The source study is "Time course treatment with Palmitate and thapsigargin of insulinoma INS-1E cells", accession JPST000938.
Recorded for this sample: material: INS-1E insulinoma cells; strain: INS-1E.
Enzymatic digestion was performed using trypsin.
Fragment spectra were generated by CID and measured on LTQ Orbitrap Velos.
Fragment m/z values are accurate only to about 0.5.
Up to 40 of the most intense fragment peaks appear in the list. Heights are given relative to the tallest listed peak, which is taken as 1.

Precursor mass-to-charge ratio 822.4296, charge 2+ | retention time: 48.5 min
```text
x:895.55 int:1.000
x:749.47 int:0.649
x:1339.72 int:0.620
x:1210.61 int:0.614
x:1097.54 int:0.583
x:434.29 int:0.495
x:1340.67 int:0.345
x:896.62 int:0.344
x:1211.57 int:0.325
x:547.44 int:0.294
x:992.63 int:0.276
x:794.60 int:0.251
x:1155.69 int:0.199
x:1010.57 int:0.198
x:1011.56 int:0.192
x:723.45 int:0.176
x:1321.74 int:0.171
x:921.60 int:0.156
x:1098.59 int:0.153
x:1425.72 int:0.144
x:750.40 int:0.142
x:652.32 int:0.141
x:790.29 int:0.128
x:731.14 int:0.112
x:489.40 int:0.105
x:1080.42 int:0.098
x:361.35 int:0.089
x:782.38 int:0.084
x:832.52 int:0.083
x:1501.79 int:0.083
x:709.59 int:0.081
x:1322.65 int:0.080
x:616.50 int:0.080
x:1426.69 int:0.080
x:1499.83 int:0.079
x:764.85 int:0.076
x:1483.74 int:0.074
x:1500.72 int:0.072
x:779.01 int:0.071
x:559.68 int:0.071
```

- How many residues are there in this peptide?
  12 amino acid residues.

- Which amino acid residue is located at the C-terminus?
  Arginine (R).

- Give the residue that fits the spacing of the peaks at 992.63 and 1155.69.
  The step is 163.06; tyrosine (Y) has residue mass 163.06 and matches it.

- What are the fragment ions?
  895.55 y(8), 749.47 b(4), 1210.61 y(11), 1097.54 y(10), 434.29 b(1), 896.62 y(8) M+1, 1211.57 y(11) M+1, 547.44 b(2), 992.63 b(7), 794.60 y(7), 1155.69 b(8), 1010.57 y(9), 723.45 y(6), 921.60 b(6), 1098.59 y(10) M+1, 750.40 b(4) M+1, 652.32 y(5), 489.40 y(4), 361.35 y(3), 832.52 b(5)-H2O, 616.50 b(3)-H2O

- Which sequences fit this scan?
  - (itraq8)-ELSDTAAYQSVR, 0.99

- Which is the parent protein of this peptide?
  Sialate O-acetylesterase (Siae, P82450, Rattus norvegicus), residues 142 to 153.

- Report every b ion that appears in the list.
  b1, b2, b4, b6, b7 and b8.

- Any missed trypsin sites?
  Missed sites: 0.